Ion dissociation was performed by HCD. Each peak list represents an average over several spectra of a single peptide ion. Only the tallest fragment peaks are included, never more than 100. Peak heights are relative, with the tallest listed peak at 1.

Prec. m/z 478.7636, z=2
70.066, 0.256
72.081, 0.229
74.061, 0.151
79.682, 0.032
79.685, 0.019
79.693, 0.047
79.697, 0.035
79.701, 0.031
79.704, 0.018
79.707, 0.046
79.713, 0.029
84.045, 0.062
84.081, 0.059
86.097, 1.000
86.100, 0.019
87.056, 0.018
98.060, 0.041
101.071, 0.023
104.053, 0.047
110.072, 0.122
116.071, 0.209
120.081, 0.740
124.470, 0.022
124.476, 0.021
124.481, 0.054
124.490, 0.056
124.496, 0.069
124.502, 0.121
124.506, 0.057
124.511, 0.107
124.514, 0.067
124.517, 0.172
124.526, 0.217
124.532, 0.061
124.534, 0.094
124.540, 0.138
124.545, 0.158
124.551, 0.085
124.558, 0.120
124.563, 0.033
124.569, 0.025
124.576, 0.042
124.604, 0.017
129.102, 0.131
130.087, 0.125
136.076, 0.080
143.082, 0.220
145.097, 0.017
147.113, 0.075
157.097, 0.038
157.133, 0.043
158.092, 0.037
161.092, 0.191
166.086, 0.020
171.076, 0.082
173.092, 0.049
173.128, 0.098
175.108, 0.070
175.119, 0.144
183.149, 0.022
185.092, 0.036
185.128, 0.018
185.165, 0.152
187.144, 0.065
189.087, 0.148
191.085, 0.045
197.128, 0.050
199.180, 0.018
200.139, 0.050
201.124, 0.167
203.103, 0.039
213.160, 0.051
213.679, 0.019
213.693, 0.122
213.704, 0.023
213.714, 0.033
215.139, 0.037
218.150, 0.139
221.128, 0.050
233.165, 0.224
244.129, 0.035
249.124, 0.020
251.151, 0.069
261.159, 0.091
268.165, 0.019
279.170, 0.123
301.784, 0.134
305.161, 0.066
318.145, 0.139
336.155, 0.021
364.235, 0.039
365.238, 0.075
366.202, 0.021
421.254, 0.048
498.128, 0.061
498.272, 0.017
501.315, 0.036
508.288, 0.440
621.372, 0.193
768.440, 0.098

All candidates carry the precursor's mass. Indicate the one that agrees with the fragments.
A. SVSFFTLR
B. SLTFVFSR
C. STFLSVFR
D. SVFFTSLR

C

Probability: 99%
Fragment annotation: 72.081 = imm(V), 74.061 = imm(T), 86.097 = imm(L/I), 120.081 = imm(F), 158.092 = y1-NH3, 161.092 = a2, 171.076 = b2-H2O, 175.119 = y1, 189.087 = b2, 305.161 = y2-NH3, 318.145 = b3-H2O, 336.155 = b3, 421.254 = y3, 508.288 = y4, 621.372 = y5, 768.440 = y6